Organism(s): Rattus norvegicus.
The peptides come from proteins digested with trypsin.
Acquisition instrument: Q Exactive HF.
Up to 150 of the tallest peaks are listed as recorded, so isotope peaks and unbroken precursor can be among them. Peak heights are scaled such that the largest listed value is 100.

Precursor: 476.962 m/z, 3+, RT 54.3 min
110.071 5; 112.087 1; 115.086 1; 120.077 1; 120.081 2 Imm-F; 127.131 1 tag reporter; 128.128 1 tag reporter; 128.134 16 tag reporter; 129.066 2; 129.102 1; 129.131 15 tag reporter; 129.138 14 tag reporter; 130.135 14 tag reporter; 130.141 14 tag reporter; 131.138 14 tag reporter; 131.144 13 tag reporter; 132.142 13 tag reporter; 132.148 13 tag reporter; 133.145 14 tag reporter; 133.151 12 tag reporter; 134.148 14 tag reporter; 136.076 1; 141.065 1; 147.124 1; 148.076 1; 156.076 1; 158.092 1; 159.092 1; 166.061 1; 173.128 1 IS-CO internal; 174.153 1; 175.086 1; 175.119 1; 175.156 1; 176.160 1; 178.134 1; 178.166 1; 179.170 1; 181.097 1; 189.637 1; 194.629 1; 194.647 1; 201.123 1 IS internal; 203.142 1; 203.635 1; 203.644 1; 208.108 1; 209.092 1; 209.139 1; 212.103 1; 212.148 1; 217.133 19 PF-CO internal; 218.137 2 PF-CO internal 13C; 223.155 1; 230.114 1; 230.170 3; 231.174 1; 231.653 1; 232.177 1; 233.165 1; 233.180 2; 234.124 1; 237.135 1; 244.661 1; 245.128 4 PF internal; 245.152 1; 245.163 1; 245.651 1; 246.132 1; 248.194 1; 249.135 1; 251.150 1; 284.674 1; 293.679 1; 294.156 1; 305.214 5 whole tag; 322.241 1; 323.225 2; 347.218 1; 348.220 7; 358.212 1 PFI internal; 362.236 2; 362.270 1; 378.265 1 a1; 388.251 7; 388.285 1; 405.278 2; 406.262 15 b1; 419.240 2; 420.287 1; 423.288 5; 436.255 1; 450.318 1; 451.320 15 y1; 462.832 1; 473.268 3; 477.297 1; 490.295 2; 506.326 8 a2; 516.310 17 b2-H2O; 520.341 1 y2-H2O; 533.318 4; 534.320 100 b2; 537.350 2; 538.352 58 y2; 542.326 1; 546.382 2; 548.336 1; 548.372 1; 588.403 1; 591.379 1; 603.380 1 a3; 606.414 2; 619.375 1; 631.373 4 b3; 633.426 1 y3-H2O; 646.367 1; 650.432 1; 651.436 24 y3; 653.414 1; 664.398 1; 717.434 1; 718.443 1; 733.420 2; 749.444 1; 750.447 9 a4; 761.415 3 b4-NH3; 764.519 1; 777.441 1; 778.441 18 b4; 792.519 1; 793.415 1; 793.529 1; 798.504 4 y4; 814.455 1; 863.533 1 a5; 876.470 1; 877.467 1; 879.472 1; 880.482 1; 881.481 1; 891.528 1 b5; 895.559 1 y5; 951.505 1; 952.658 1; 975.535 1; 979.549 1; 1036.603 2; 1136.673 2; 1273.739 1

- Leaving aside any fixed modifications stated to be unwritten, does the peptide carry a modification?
  Yep: a TMTpro tag on the N-terminus and a TMTpro tag on K7.

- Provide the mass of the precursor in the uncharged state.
  A neutral mass of 1427.864 Da follows from (m/z − 1.00728) × 3.

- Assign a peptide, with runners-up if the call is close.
  [+304.2071]-TQPFISK[+304.2071]
Confidence in the match: 99%

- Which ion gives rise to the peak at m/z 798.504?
  m/z 798.504 is due to y4, that is, the last 4 residues (FISK), charge 1+.

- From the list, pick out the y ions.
  y1, y2, y3, y4 and y5.

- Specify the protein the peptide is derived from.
  Signal recognition particle subunit SRP54 (Srp54, Q6AYB5), residues 287 to 293; number of other genes with the same peptide: 1.